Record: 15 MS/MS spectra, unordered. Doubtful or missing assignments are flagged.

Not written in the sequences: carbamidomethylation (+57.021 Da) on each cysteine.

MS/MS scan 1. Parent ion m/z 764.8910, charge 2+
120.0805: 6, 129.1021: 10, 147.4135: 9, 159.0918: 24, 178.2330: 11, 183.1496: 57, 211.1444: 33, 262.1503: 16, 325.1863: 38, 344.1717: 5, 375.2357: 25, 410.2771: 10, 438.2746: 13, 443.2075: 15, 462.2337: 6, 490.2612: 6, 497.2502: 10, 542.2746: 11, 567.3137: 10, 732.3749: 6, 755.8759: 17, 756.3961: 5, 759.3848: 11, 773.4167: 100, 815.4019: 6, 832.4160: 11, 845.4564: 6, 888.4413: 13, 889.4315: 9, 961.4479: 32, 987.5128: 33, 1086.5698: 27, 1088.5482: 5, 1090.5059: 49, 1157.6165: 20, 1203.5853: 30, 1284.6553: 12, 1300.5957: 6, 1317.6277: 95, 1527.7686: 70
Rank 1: GGAWAVVDPSVN(deam)SLR
Est. probability: 0.98
Not ruled out: none close
PTMs: deamidation on N12; Mass error: -0.5 ppm; From protein: Acetyl-CoA carboxylase isoform X1 (LOC113498903, A0A7E5W2N9); Observed mass: 1527.767 Da
Matched peaks: y7 at 773.4167 | y9 at 987.5128 | y10 at 1086.5698 | y3 at 375.2357 | imm(W) at 159.0918 | y11 at 1157.6165 | prec-H2O²⁺ at 755.8759 | b5 at 443.2075 | y8 at 888.4413 | b6 at 542.2746 | y4 at 490.2612 | y7-NH3 at 756.3961

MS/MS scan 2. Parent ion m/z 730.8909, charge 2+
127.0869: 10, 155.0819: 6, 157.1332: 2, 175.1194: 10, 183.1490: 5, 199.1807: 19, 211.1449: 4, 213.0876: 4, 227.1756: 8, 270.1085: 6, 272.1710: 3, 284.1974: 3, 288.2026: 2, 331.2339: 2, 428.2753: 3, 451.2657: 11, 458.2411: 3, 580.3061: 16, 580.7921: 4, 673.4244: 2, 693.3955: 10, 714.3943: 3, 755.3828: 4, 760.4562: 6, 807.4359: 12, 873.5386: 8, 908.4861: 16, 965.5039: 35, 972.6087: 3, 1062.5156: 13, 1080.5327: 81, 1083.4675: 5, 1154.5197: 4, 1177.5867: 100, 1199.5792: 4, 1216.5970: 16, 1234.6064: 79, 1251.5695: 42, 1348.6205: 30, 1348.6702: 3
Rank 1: ILGPN(deam)GTNLEYIR
Est. probability: 0.99
Not ruled out: none close
PTMs: deamidation on N5; Mass error: +0.1 ppm; Observed mass: 1459.767 Da
Matched peaks: y10 at 1177.5867 | y9 at 1080.5327 | y11 at 1234.6064 | y8 at 965.5039 | a2 at 199.1807 | y7 at 908.4861 | y11-H2O at 1216.5970 | y4 at 580.3061 | y9-H2O at 1062.5156 | y6 at 807.4359 | y3 at 451.2657 | y1 at 175.1194 | GP-CO internal at 127.0869 | y5 at 693.3955 | b2 at 227.1756 | GPN(deam) internal at 270.1085 | GP internal at 155.0819 | PN(deam) internal at 213.0876 | b3 at 284.1974 | y2 at 288.2026

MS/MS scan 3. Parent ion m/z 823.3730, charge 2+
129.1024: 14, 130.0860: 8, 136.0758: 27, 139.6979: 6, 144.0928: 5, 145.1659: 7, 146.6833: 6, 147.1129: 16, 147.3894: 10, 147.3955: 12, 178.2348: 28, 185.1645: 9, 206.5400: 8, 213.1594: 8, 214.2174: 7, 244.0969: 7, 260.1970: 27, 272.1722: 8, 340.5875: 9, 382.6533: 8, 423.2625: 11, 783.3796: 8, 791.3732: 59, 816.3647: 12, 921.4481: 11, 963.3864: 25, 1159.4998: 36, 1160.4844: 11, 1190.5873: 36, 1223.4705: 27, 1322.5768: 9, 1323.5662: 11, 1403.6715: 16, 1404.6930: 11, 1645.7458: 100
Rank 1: (carb)-GMLREDAM(ox)MEYLK
Est. probability: 0.25
Not ruled out: (carb)-GMLREDAMM(ox)EYLK, 0.05
Observed mass: 1644.731 Da
Matched peaks (top candidate): prec at 1645.7458 | prec-CH4SO²⁺ at 791.3732 | b10 at 1223.4705 | imm(Y) at 136.0758 | y2 at 260.1970 | b8 at 963.3864 | y1 at 147.1129 | y1-H2O at 129.1024 | b7 at 816.3647 | y3 at 423.2625 | y1-NH3 at 130.0860

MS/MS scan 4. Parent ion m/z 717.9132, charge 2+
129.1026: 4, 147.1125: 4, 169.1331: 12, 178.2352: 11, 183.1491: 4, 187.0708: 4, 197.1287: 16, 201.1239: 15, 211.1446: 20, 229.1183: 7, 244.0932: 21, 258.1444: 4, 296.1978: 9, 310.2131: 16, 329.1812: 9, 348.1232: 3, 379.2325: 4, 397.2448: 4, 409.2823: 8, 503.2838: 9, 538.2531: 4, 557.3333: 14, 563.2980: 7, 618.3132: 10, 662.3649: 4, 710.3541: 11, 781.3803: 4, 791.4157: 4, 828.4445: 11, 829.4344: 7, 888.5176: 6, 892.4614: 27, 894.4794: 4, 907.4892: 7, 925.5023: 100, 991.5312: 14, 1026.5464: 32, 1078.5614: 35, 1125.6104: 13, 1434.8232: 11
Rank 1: LPVVTPPLN(deam)DIQK
Est. probability: 0.98
Not ruled out: none close
PTMs: deamidation on N9; Mass error: -0.8 ppm; From protein: Large ribosomal subunit protein mL46 (LOC113497587, A0A7E5VXB3); Observed mass: 1433.812 Da
Matched peaks: y8 at 925.5023 | y9 at 1026.5464 | b2 at 211.1446 | b3 at 310.2131 | PV internal at 197.1287 | VT internal at 201.1239 | y10 at 1125.6104 | PV-CO internal at 169.1331 | y7 at 828.4445 | prec at 1434.8232 | y5 at 618.3132 | PVV internal at 296.1978 | y4 at 503.2838 | b4 at 409.2823 | LN(deam) internal at 229.1183 | y8-H2O at 907.4892 | PPLN(deam)D internal at 538.2531 | PVVT internal at 397.2448 | y2-NH3 at 258.1444 | y1 at 147.1125 | a2 at 183.1491 | y1-H2O at 129.1026

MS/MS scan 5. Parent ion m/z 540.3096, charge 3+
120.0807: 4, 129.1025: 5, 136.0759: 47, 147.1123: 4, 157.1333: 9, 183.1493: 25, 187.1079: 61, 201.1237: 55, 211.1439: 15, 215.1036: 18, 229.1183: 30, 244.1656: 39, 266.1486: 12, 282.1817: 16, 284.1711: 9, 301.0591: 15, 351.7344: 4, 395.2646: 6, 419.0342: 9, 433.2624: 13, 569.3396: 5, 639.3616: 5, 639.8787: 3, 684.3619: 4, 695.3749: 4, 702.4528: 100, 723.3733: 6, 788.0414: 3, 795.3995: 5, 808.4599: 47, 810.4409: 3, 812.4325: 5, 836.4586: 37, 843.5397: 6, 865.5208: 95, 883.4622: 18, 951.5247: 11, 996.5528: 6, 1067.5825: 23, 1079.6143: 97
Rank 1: DILPIALAQN(deam)ATLHK
Est. probability: 0.98
Not ruled out: none close
PTMs: deamidation on N10; Mass error: -1.3 ppm; From protein: G2/mitotic-specific cyclin-B3 isoform X1 (LOC113493085, A0A7E5VEH9); Observed mass: 1617.907 Da
Matched peaks: a2 at 201.1237 | b2 at 229.1183 | y10 at 1067.5825 | y8 at 883.4622 | y2 at 284.1711 | y9 at 996.5528 | y12²⁺ at 639.3616 | y5 at 569.3396 | y7 at 812.4325 | y1-H2O at 129.1025 | y7-NH3 at 795.3995 | y1 at 147.1123 | y6 at 684.3619

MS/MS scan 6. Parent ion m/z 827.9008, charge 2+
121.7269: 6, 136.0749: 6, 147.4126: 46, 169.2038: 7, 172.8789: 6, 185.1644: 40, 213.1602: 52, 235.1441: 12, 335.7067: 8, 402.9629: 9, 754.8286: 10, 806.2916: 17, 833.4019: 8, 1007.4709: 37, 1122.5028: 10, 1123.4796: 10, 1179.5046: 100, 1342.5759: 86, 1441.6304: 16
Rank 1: LVVYGDSSCLEGGAAR at M+1
Est. probability: 0.90
Not ruled out: none close
PTMs: only the fixed ones; Observed mass: 1653.787 Da (M+1 peak)
Matched peaks: y12 at 1179.5046 | y13 at 1342.5759 | b2 at 213.1602 | a2 at 185.1644 | y10 at 1007.4709 | y14 at 1441.6304 | y11 at 1122.5028 | y8 at 833.4019 | imm(Y) at 136.0749

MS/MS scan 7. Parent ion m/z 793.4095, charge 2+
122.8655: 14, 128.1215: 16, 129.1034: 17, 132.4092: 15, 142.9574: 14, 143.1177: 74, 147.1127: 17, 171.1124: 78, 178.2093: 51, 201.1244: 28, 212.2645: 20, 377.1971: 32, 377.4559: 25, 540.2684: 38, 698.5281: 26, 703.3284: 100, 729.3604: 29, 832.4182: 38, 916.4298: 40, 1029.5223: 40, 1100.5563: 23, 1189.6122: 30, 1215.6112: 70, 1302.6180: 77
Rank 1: AVLSN(deam)ALNVYYTEK
Est. probability: 0.90
Not ruled out: none close
PTMs: deamidation on N5; Mass error: +0.6 ppm; From protein: Exocyst complex component 5 (LOC113498617, A0A7E5W1L0); Observed mass: 1584.804 Da
Matched peaks: y5 at 703.3284 | b2 at 171.1124 | y11 at 1302.6180 | a2 at 143.1177 | y8 at 1029.5223 | y7 at 916.4298 | y4 at 540.2684 | y3 at 377.1971 | LS internal at 201.1244 | y9 at 1100.5563 | y1-H2O at 129.1034 | y1 at 147.1127

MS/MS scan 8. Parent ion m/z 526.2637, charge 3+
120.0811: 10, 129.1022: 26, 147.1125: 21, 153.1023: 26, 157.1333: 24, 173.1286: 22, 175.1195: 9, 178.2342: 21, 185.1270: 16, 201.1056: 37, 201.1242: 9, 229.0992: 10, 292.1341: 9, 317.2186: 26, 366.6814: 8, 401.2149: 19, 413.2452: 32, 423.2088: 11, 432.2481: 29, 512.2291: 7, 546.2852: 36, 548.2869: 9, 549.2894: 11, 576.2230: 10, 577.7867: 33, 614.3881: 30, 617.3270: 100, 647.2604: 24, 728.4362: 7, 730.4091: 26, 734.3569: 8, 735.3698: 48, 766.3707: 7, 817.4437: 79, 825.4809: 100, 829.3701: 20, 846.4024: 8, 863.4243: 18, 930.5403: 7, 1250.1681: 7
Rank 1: M(ox)QYHALSLANN(deam)GLK
Est. probability: 0.95
Not ruled out: none close
PTMs: oxidation on M1 and deamidation on N11; Mass error: -1.4 ppm; From protein: Beta-1,4-mannosyltransferase (LOC113497859, A0A7E5VYN9); Observed mass: 1575.769 Da
Matched peaks: y6 at 617.3270 | y8 at 817.4437 | y5 at 546.2852 | y4 at 432.2481 | y1-H2O at 129.1022 | y7 at 730.4091 | y3 at 317.2186 | b5 at 647.2604 | y1 at 147.1125 | b7-H2O at 829.3701 | b4 at 576.2230 | y9 at 930.5403 | b4-CH4SO at 512.2291

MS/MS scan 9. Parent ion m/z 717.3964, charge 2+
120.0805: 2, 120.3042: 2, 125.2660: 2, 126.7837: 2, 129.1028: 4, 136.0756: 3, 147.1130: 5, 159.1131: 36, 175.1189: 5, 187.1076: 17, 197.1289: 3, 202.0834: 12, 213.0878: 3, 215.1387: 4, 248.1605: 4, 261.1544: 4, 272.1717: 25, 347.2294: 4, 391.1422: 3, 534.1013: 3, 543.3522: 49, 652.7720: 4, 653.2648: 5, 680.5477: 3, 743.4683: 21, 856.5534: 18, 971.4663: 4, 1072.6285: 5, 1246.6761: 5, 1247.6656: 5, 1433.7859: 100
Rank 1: SVSSSELSIPVVTK at M+1
Est. probability: 0.99
Not ruled out: none close
PTMs: none; From protein: Uncharacterized protein LOC113496067 (LOC113496067, A0A7E5VRR3); Observed mass: 1432.778 Da (M+1 peak)
Matched peaks: y5 at 543.3522 | a2 at 159.1131 | y7 at 743.4683 | y8 at 856.5534 | b2 at 187.1076 | y1 at 147.1130 | y10 at 1072.6285 | y12 at 1246.6761 | y2 at 248.1605 | y3 at 347.2294 | y1-H2O at 129.1028 | PV internal at 197.1289

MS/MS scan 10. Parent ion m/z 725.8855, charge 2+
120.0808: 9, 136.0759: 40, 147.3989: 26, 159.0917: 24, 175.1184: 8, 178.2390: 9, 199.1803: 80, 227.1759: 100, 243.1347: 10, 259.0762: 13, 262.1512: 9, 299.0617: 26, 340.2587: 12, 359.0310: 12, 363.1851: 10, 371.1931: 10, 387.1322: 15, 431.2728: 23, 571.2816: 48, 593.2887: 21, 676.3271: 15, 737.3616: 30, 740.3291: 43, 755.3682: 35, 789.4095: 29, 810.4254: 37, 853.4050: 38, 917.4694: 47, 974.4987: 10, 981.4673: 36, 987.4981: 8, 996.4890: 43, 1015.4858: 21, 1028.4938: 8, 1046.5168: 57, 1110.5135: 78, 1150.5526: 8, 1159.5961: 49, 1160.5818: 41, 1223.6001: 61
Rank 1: ILLEQIM(ox)TTESR at M+1
Est. probability: 0.99
Not ruled out: none close
PTMs: oxidation on M7; From protein: Non-structural maintenance of chromosomes element 1 homolog (LOC113496630, A0A7E5VTS0); Observed mass: 1449.756 Da (M+1 peak)
Matched peaks: b2 at 227.1759 | a2 at 199.1803 | y9 at 1110.5135 | y10 at 1223.6001 | y9-CH4SO at 1046.5168 | y10-CH4SO at 1159.5961 | y8-CH4SO at 917.4694 | y6 at 740.3291 | y7 at 853.4050 | y8 at 981.4673 | y7-CH4SO at 789.4095 | y5 at 593.2887 | y6-CH4SO at 676.3271 | b3 at 340.2587 | LEQ internal at 371.1931 | LE internal at 243.1347 | y2 at 262.1512 | y1 at 175.1184

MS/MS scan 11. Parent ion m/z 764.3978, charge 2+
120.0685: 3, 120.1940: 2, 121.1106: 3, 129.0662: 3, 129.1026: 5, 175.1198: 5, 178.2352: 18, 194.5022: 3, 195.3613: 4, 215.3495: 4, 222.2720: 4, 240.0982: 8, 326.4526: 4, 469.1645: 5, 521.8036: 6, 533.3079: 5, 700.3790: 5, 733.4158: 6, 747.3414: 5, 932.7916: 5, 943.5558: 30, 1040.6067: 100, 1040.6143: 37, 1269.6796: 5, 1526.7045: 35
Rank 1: EQNDPPLTVASSIR at M+1
Est. probability: 0.90
Not ruled out: none close
PTMs: none; From protein: Uncharacterized protein LOC113495061 isoform X1 (LOC113495061, A0A7E5VME9); Observed mass: 1526.781 Da (M+1 peak)
Matched peaks: y10 at 1040.6067 | y9 at 943.5558 | b2-H2O at 240.0982 | y7 at 733.4158 | b4-H2O at 469.1645 | y12 at 1269.6796 | y1 at 175.1198 | y5 at 533.3079

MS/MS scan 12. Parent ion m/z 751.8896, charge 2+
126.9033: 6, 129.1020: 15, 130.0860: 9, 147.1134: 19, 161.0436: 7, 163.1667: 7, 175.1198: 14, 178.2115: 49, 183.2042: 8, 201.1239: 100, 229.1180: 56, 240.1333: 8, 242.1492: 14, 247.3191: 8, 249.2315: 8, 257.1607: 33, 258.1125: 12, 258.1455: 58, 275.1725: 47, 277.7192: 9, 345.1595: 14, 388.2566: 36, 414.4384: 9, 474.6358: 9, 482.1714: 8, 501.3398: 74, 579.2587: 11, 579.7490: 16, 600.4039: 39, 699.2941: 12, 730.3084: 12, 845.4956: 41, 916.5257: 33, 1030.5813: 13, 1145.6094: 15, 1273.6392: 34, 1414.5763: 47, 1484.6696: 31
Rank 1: VEENNANMVLIQK at M+1
Est. probability: 0.99
Not ruled out: none close
PTMs: none; From protein: Centromere-associated protein E-like isoform X1 (LOC113507252, A0A7E5X0I2); Observed mass: 1501.765 Da (M+1 peak)
Matched peaks: a2 at 201.1239 | y4 at 501.3398 | y2-NH3 at 258.1455 | b2 at 229.1180 | y2 at 275.1725 | y7 at 845.4956 | y5 at 600.4039 | y3 at 388.2566 | y11 at 1273.6392 | y2-H2O at 257.1607 | y8 at 916.5257 | y1 at 147.1134 | y1-H2O at 129.1020 | IQ internal at 242.1492 | NMV internal at 345.1595 | y9 at 1030.5813 | y1-NH3 at 130.0860

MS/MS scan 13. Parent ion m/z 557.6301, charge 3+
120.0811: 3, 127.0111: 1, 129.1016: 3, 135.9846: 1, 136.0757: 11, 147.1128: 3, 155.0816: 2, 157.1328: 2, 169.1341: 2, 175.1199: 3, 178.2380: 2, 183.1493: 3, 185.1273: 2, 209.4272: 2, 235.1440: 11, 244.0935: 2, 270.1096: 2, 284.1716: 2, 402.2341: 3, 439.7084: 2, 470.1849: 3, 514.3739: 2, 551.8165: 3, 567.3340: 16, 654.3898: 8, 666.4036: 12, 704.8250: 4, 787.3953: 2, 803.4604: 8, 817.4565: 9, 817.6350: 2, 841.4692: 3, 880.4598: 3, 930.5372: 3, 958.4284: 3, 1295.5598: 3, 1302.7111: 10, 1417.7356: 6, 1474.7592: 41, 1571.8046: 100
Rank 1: VPGDAELWHVHLAAR
Est. probability: 0.99
Not ruled out: none close
PTMs: none; Mass error: -0.2 ppm; Observed mass: 1669.868 Da
Matched peaks: y14 at 1571.8046 | y13 at 1474.7592 | y5 at 567.3340 | y6 at 666.4036 | y11 at 1302.7111 | y7 at 803.4604 | y12 at 1417.7356 | y7²⁺ at 402.2341 | y1 at 175.1199 | y9²⁺ at 551.8165 | PGDAE internal at 470.1849 | PGD internal at 270.1096 | a2 at 169.1341 | PG internal at 155.0816 | GDA internal at 244.0935 | y5²⁺ at 284.1716 | LA internal at 185.1273 | LA-CO internal at 157.1328

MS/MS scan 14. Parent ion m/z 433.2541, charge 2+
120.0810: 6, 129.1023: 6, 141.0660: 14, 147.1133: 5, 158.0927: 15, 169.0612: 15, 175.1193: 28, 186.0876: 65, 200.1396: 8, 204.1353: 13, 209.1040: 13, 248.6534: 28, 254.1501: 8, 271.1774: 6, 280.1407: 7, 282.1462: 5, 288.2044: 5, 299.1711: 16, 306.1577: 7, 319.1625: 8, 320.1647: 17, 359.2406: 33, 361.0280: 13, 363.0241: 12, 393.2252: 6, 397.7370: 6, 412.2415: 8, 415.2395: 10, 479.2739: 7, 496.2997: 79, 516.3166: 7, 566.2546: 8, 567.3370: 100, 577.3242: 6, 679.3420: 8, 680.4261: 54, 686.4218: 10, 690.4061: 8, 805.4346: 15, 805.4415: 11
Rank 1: ANLAHALR
Est. probability: 0.99
Not ruled out: none close
PTMs: none; Mass error: +0.8 ppm; From protein: Elongation factor 1-beta' (LOC113507643, A0A7E5WZM8); Observed mass: 864.494 Da
Matched peaks: y5 at 567.3370 | y4 at 496.2997 | b2 at 186.0876 | y6 at 680.4261 | y3 at 359.2406 | y4²⁺ at 248.6534 | y1 at 175.1193 | b3 at 299.1711 | b2-NH3 at 169.0612 | a2 at 158.0927 | AH internal at 209.1040 | AHA internal at 280.1407 | y4-NH3 at 479.2739 | a3 at 271.1774 | LAHA internal at 393.2252 | y7²⁺ at 397.7370 | y2 at 288.2044 | b3-NH3 at 282.1462

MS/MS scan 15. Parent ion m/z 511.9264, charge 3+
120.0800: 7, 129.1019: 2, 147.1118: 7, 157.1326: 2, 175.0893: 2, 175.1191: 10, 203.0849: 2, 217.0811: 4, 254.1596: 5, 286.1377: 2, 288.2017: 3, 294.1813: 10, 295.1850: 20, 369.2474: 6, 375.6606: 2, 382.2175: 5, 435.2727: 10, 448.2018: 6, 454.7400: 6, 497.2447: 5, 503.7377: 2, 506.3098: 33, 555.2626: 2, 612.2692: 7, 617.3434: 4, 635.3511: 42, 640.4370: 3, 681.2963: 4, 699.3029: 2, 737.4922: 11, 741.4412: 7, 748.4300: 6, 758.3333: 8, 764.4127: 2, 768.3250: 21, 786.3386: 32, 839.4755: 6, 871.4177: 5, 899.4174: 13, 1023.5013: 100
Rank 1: RPQN(deam)DSSLEAFIR
Est. probability: 0.98
Not ruled out: none close
PTMs: deamidation on N4; Mass error: -0.6 ppm; Observed mass: 1532.757 Da
Matched peaks: y5 at 635.3511 | y4 at 506.3098 | b7 at 786.3386 | b7-H2O at 768.3250 | b8 at 899.4174 | y3 at 435.2727 | y1 at 175.1191 | b5 at 612.2692 | imm(F) at 120.0800 | y6 at 748.4300 | b2 at 254.1596 | a8 at 871.4177 | b4 at 497.2447 | b3 at 382.2175 | y5-H2O at 617.3434 | b6-H2O at 681.2963 | y2 at 288.2017 | b6 at 699.3029

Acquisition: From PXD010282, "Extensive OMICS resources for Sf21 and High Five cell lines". The study covers Spodoptera frugiperda and Trichoplusia ni. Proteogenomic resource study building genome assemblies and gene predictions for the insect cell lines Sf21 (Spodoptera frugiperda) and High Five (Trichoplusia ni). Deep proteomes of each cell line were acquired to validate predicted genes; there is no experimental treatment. Digestion was done with trypsin. Peaks come from MaxQuant's processed lists, in which most multiply charged fragments are given as 1+.